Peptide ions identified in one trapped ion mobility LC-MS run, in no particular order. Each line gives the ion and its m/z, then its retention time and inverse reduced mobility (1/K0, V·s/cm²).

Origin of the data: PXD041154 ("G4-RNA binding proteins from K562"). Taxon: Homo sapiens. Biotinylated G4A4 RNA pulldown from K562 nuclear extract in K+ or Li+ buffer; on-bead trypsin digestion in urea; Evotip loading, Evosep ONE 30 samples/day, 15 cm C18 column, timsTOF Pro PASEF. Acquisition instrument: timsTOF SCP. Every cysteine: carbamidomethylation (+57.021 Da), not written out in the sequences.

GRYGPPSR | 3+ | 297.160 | 8.5 min | 0.618
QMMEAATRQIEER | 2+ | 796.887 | 18.2 min | 1.063
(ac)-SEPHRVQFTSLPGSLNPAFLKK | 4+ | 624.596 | 29.4 min | 0.944
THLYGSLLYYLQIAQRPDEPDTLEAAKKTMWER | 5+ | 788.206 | 38.0 min | 1.004
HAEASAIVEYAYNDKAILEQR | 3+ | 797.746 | 28.7 min | 1.035
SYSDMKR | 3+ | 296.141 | 7.6 min | 0.652
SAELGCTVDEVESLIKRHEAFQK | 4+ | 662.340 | 35.9 min | 0.860
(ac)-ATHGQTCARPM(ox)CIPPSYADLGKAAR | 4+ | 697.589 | 19.2 min | 0.955
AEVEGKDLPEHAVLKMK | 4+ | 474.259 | 17.0 min | 0.783
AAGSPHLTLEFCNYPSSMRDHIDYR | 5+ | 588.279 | 26.9 min | 0.854
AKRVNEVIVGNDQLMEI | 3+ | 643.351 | 28.5 min | 0.826
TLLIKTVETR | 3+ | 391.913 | 18.7 min | 0.738
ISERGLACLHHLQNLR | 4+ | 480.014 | 20.1 min | 0.820
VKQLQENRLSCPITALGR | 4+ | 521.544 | 20.7 min | 0.797
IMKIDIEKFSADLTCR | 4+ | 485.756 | 31.9 min | 0.808
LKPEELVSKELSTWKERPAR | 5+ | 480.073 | 27.4 min | 0.780
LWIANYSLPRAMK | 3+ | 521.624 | 30.7 min | 0.807
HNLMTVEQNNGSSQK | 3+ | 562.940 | 12.5 min | 0.841
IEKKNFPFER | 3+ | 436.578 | 16.5 min | 0.723
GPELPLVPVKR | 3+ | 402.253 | 22.4 min | 0.737
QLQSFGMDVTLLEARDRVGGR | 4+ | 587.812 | 31.3 min | 0.838
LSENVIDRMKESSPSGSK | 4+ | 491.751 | 18.0 min | 0.768
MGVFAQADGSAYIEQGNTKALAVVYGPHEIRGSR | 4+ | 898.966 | 30.0 min | 1.106
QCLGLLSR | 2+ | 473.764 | 22.3 min | 0.838
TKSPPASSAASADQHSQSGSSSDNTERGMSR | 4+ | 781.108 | 8.1 min | 0.976
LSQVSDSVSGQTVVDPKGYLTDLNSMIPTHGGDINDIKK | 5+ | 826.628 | 34.3 min | 1.061
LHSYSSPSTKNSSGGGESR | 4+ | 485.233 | 7.4 min | 0.792
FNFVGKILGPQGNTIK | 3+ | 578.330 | 30.0 min | 0.813
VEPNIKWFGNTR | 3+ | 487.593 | 25.5 min | 0.743
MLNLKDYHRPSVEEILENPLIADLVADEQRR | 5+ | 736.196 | 41.8 min | 1.015
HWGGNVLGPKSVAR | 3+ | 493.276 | 16.0 min | 0.822
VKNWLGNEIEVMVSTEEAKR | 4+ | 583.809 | 37.8 min | 0.852
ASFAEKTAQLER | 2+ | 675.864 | 16.1 min | 0.980
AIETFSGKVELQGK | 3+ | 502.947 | 20.3 min | 0.807
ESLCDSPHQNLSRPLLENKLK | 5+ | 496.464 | 18.7 min | 0.804
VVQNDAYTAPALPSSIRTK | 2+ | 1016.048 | 21.5 min | 1.197
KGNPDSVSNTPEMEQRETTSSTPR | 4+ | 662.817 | 12.8 min | 0.905
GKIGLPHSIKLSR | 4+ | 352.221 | 17.1 min | 0.708
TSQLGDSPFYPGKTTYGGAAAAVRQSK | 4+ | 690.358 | 22.3 min | 0.963
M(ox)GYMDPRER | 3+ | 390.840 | 12.7 min | 0.714
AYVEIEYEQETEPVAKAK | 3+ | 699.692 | 21.7 min | 0.957
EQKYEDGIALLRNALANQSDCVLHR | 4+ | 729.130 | 35.1 min | 0.949
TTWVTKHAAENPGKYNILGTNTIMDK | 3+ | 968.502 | 24.0 min | 1.116
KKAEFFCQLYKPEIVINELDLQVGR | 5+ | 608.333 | 36.5 min | 0.893
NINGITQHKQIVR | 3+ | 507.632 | 12.4 min | 0.800
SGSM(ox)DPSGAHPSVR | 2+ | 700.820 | 8.0 min | 0.932
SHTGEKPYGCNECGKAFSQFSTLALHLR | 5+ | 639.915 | 28.8 min | 0.931
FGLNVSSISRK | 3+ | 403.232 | 21.4 min | 0.723
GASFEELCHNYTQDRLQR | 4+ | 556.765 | 22.4 min | 0.833
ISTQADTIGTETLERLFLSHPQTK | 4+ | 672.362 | 37.3 min | 0.898
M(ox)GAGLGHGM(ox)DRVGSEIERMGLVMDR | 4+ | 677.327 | 26.5 min | 0.922
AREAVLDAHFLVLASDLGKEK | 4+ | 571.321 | 31.8 min | 0.858
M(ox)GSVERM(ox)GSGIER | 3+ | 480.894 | 8.8 min | 0.728
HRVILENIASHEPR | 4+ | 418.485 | 15.5 min | 0.755
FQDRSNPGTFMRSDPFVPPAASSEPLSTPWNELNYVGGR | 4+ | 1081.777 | 38.7 min | 0.946